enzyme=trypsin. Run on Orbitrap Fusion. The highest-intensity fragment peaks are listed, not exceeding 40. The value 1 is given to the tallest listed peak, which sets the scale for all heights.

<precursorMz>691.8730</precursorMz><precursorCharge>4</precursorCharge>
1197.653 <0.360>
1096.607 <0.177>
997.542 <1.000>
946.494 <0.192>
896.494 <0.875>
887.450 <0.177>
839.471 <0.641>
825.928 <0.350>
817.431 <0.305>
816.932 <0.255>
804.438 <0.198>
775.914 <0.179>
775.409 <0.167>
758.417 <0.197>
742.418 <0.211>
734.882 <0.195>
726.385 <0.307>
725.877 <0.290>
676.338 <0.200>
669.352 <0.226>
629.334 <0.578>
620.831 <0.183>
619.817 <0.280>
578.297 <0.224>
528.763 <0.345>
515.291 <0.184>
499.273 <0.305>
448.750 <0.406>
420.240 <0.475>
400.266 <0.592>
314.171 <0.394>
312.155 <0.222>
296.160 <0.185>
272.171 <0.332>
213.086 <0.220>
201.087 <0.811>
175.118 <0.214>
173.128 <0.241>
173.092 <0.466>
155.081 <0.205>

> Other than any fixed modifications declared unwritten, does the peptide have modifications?
No, none.

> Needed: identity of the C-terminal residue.
It is arginine (R).

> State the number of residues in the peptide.
26 amino acid residues.

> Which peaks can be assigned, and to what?
y9 997.542
y8 896.494
b2 201.087
y7 839.471
y3 400.266
y5 629.334
y7^2 420.240
a2 173.092
y8^2 448.750
b3 314.171
y11 1197.653
b16-18^2 825.928
y2 272.171
b14-18^2 M+1 726.385
y9^2 499.273
b14-18^2 725.877
int(PDV) 312.155
int(PD) 213.086
y1 175.118
y6 742.418
int(GP) 155.081
b13-18^2 676.338
y15^2 804.438
b14^2 734.882
b3-18 296.160
y4 515.291
b15-18^2 M+1 775.914
y10 1096.607
b15-18^2 775.409

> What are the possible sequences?
EALVGVHQVHSPDVVTVTGPLNDKPR
Assignment confidence: confident
Next best: none close

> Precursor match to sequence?
Using the theoretical m/z of 691.8740, one obtains an error of -1.4 ppm.

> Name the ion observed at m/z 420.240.
m/z 420.240 is due to y7^2, that is, the last 7 residues (PLNDKPR), charge 2+.

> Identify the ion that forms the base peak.
The identity of the m/z 997.542 peak is y9: the last 9 residues (TGPLNDKPR), charge 1+.